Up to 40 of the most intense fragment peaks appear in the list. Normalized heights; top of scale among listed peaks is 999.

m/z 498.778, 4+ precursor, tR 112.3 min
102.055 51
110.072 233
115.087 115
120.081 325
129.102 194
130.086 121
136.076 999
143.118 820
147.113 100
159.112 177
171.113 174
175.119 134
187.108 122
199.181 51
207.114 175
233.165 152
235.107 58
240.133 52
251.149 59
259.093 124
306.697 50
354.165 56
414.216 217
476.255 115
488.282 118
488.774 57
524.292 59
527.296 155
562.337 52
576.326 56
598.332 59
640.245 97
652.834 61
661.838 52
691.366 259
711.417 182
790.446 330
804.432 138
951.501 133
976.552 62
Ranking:
- YIHILAYAASVVETWKK, 99%
Mods: none
Chemical formula: C96H146N22O24
Bonds covered: 9 of 16
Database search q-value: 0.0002
From protein: Negative elongation factor D (Nelfcd, Q922L6)
Protein positions: 357-373
Stretches of unproven order: Y1-H3, L5-A6, Y7-A8, S10-V11, T14-K16
Fragment assignments: 147.113: y1 | 562.337: y4 | 691.366: y5 | 790.446: y6 | 976.552: y8 | 488.774: y8 2+ | 524.292: y9 2+ | 414.216: b3 | 527.296: b4 | 711.417: b6 | 129.102: y1-H2O | 130.086: y1-NH3 | 159.112: int. SV-CO | 187.108: int. SV | 207.114: int. AY-CO | 235.107: int. AY | 251.149: int. IH | 102.055: Imm-E | 110.072: Imm-H | 136.076: Imm-Y

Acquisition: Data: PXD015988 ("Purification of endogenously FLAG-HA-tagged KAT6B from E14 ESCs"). Biological source: Mus musculus. The sample: strain: E14 embryonic stem cells; material: nuclear extract; genotype: endogenous N-terminal FLAG-HA-tagged Kat6b; treatment: FLAG affinity purification, bait KAT6B; extract: anti-FLAG pull-down eluate, in-gel trypsin digest. The digest was prepared with trypsin. Fragmentation: HCD; instrument: Orbitrap Fusion Lumos.